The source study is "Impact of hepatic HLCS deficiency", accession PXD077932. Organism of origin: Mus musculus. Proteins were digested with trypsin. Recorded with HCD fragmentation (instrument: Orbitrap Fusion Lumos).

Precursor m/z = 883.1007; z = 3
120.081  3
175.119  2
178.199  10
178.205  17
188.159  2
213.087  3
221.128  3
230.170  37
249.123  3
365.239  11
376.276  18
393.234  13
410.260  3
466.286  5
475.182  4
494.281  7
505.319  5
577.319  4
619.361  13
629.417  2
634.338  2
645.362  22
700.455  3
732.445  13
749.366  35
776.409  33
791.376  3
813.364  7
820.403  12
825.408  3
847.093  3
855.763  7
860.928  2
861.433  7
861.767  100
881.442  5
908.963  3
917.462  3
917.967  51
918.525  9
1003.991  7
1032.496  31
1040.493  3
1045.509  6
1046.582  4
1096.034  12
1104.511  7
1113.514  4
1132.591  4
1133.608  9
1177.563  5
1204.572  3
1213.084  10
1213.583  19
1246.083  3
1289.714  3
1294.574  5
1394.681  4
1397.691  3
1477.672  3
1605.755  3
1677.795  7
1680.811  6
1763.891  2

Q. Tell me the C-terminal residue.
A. Lysine (K).

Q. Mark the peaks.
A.
| m/z | ion |
|---|---|
| 376.28 | y1 +K[TMT6plex] |
| 505.32 | y2 +E |
| 619.36 | y3 +N |
| 732.45 | y4 +L |
| 918.53 | y5 +W |
| 1046.58 | y6 +Q |
| 1133.61 | y7 +S |
| 1289.71 | y8 +R |
| 645.36 | y8²⁺ |
| 776.41 | y10²⁺ +FD |
| 1763.89 | y12 +PD |
| 917.97 | y13²⁺ +A |
| 1003.99 | y15²⁺ +GD |
| 393.23 | b1 +[TMT6plex]-Y |
| 494.28 | b2 +T |
| 813.36 | b5 +M[Oxidation]GD |
| 825.41 | y11-NH3²⁺ |
| 908.96 | y13-H2O²⁺ |
| 577.32 | b3-CH4SO |
| 634.34 | b4-CH4SO |
| 749.37 | b5-CH4SO |
| 820.40 | b6-CH4SO |
| 917.46 | b7-CH4SO |
| 1294.57 | b10-CH4SO |
| 365.24 | a1 |
| 466.29 | a2 |
| 861.77 | prec-CH4SO³⁺ |
| 475.18 | internal PDFD |
| 120.08 | imm(F) |
| 230.17 | cleaved tag |

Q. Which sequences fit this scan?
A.
* [TMT6plex]-YTM[Oxidation]GDAPDFDRSQWLNEK[TMT6plex] [0.99]

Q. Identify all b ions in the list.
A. b1, b2 and b5.

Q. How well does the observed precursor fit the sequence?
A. By calculation the m/z is 883.1003, which means an error of +0.5 ppm.

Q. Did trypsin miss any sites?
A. 1 (after R11).